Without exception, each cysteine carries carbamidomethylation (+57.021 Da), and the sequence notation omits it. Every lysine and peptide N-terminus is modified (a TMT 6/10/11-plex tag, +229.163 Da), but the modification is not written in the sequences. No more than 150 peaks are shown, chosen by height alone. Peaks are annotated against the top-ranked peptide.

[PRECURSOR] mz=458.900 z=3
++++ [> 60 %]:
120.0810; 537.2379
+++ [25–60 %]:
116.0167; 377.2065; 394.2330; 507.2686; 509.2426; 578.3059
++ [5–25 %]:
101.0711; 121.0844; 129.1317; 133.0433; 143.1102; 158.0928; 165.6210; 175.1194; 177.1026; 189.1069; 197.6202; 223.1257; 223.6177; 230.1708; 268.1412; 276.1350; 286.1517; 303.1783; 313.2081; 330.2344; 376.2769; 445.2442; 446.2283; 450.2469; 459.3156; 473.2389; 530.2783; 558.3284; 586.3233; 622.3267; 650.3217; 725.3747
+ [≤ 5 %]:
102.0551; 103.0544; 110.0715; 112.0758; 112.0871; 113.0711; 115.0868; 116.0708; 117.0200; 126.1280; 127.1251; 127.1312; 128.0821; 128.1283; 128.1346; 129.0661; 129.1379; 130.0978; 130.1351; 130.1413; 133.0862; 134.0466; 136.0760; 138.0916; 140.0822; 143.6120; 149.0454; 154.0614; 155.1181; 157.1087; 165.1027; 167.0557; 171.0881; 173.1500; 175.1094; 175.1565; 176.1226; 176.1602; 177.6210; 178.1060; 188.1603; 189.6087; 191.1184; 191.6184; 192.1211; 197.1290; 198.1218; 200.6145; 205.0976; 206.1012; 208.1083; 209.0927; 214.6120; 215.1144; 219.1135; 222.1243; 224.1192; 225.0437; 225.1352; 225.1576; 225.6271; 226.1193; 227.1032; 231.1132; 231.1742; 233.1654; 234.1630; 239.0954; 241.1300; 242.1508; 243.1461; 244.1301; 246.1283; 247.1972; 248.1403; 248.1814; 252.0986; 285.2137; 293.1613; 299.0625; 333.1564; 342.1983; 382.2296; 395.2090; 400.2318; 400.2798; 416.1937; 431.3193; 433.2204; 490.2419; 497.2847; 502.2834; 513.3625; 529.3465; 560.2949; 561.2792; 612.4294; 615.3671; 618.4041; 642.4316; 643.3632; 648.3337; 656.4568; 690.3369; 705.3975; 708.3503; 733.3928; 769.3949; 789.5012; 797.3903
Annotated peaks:
175.1194 → y1 +R
303.1783 → y2 +Q
450.2469 → y3 +F
225.6271 → y3^2+
507.2686 → y4 +G
578.3059 → y5 +A
725.3747 → y6 +F
377.2065 → b1 +M[Oxidation]
537.2379 → b2 +C
650.3217 → b3 +L
797.3903 → b4 +F
157.1087 → y1-H2O
158.0928 → y1-NH3
286.1517 → y2-NH3
433.2204 → y3-NH3
490.2419 → y4-NH3
561.2792 → y5-NH3
708.3503 → y6-NH3
473.2389 → b2-CH4SO
586.3233 → b3-CH4SO
733.3928 → b4-CH4SO
509.2426 → a2
622.3267 → a3
769.3949 → a4
129.0661 → int. AG
177.1026 → int. GF-CO
191.1184 → int. FA-CO
205.0976 → int. GF
219.1135 → int. FA
248.1403 → int. FQ-CO
276.1350 → int. FQ
333.1564 → int. GFQ
101.0711 → immonium Q
112.0871 → immonium R-NH3
120.0810 → immonium F
133.0433 → immonium C(cam)
230.1708 → tag ion
126.1280 → tag reporter
127.1251 → tag reporter
127.1312 → tag reporter
128.1283 → tag reporter
128.1346 → tag reporter
129.1317 → tag reporter
129.1379 → tag reporter
130.1351 → tag reporter
130.1413 → tag reporter
121.0844 → immonium F M+1
134.0466 → immonium C(cam) M+1
176.1226 → y1 M+1
178.1060 → int. GF-CO M+1
192.1211 → int. FA-CO M+1
206.1012 → int. GF M+1
231.1742 → tag ion M+1
Rank 1: M[Oxidation]CLFAGFQR
How sure: 0.99
Other candidates: none found
Monoisotopic mass: 1373.6787 Da
Matched intensity: 67%
Bond coverage: 8 of 8
Source protein: Heterogeneous nuclear ribonucleoprotein U (HNRNPU, Q00839)
Observed mass: 1373.678 Da

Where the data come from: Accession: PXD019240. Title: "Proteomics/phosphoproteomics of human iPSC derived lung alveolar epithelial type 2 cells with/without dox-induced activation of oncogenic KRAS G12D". This sample is of Homo sapiens origin. Experimental condition: strain: iPSC line with NKX2-1 GFP and SFTPC tdTomato reporters; material: iPSC-derived alveolar epithelial type 2 cells; genotype: doxycycline-inducible KRAS G12D in AAVS1; extract: whole proteome; tmt mix: doxycycline vs vehicle. Digestion: trypsin. Acquired on Q Exactive HF-X. Processing: isotope clusters collapsed and converted to charge 1; other peaks left as measured.